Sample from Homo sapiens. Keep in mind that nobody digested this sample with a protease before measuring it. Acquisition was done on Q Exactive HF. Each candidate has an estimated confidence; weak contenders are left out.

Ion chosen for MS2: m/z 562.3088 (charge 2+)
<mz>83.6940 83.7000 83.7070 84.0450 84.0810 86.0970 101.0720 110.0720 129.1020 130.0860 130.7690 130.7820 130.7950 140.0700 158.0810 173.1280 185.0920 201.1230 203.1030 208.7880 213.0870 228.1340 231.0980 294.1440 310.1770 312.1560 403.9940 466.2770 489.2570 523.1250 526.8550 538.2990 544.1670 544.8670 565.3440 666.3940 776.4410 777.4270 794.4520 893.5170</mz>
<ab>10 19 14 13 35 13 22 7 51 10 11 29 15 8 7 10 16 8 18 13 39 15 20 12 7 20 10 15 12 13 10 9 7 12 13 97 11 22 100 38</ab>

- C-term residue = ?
  Lysine (K).

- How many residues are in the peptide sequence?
  The peptide is 9 residues long.

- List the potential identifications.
  ETVQTVRYK
How sure: 99%

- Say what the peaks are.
  310.1770 y_2; 466.2770 y_3; 565.3440 y_4; 666.3940 y_5; 794.4520 y_6; 893.5170 y_7; 231.0980 b_2; 489.2570 b_8++; 129.1020 y_1-H2O; 130.0860 y_1-NH3; 776.4410 y_6-H2O; 777.4270 y_6-NH3; 213.0870 b_2-H2O; 312.1560 b_3-H2O; 203.1030 a_2; 173.1280 internal-TV-CO; 201.1230 internal-TV; 228.1340 internal-VQ; 84.0450 imm(E-H2O); 84.0810 imm(K-NH3); 101.0720 imm(Q)

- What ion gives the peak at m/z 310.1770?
  m/z: 310.1770 | Ion: y_2 | Description: the last 2 residues (YK), charge 1+

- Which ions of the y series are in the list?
  y2, y3, y4, y5, y6 and y7.

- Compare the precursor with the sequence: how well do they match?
  Calculation gives m/z 562.3089, hence an error of -0.2 ppm.